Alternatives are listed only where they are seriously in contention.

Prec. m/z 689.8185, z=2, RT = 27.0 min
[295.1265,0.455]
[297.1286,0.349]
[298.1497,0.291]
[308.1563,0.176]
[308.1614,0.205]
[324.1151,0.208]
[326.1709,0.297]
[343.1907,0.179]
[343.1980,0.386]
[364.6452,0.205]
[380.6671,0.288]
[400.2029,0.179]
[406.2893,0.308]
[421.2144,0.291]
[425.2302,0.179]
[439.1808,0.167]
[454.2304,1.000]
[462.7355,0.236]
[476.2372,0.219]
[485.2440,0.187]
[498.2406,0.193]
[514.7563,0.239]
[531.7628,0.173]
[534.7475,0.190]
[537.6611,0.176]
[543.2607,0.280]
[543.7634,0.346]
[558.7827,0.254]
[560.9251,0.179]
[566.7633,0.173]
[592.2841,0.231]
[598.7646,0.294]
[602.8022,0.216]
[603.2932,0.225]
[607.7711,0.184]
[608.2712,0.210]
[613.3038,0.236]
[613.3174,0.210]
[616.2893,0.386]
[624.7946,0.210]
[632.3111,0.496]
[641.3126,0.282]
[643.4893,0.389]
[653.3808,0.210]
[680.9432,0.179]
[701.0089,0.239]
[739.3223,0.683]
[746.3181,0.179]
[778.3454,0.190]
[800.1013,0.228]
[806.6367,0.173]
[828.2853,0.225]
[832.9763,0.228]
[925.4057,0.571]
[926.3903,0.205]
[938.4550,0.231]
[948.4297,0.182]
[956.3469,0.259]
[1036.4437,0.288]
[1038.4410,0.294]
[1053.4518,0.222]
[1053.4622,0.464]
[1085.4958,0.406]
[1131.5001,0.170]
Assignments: y2 = 295.1265, y6 = 739.3223, y7 = 925.4057, y8 = 1053.4622, y10^2 = 632.3111, b3 = 326.1709, b4 = 454.2304, b8^2 = 485.2440, b10^2 = 616.2893, y8-NH3 = 1036.4437, b3-H2O = 308.1614, b8-H2O^2 = 476.2372, b10-NH3^2 = 607.7711, PLQWK internal = 653.3808, b10-NH3^2 iso1 = 608.2712
Matches:
- DPLQWKNSDFE [0.99]
Modified residues: none
Chemical formula: C62H87N15O21
Mass error: +1.7 ppm
Source protein: Secretogranin-1 (Chgb, P16014)
Precursor neutral mass: 1377.622 Da

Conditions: The origin of the sample is Mus musculus. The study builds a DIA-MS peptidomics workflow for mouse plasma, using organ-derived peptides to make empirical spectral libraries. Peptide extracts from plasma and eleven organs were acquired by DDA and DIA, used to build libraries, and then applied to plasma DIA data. Experimental condition: material: cerebellum; extract: endogenous peptide extract. The peptides were not produced by a protease digestion step. The instrument used was timsTOF HT.